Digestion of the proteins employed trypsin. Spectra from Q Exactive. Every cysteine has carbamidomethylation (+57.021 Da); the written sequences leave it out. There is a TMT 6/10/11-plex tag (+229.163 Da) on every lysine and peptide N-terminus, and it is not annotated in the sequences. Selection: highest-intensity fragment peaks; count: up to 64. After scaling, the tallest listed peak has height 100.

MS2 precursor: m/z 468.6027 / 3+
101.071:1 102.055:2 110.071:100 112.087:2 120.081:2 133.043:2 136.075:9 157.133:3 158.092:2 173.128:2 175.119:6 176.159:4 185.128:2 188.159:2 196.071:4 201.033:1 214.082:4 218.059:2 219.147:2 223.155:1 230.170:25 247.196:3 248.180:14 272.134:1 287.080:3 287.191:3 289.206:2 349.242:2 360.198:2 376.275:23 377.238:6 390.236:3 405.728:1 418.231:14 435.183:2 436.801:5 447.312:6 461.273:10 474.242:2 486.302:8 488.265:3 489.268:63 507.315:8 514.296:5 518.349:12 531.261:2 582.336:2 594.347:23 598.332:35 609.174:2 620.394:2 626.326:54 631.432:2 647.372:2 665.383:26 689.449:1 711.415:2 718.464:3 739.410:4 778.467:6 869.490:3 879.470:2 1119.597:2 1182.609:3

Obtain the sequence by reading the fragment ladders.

In neutral form, the 3+ precursor at m/z 468.6027 has a mass of 1402.786 Da.

y series | from C-terminus | start H2O + H+ (19.018):
y1 376.275: +357.257 = K(+229.16)
y2 507.315: +131.040 = M
y3 594.347: +87.032 = S
y4 665.383: +71.036 = A
y5 778.467: +113.084 = L/I
Final y -> MH+: 625.33 = residues not identified by this step

b ladder as read from the N-terminus, with a proton (1.007) as the base:
b1 287.191: +286.184 = G with the terminal +229.16
b2 418.231: +131.040 = M
b3 489.268: +71.037 = A
b4 626.326: +137.058 = H
b5 739.410: +113.084 = L/I

Spectrum assigned to GMAHLASMK (calc. 1402.783 Da). Telling L from I takes more than these masses.

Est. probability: 99%
Marked peaks: 376.28 = y1, 507.32 = y2, 594.35 = y3, 665.38 = y4, 778.47 = y5, 287.19 = b1, 418.23 = b2, 489.27 = b3, 626.33 = b4, 739.41 = b5, 405.73 = b6(2+), 647.37 = y4-H2O, 879.47 = b7-H2O, 390.24 = a2, 461.27 = a3, 598.33 = a4, 711.42 = a5, 157.13 = int LA-CO, 185.13 = int LA, 110.07 = imm H, 230.17 = tag ion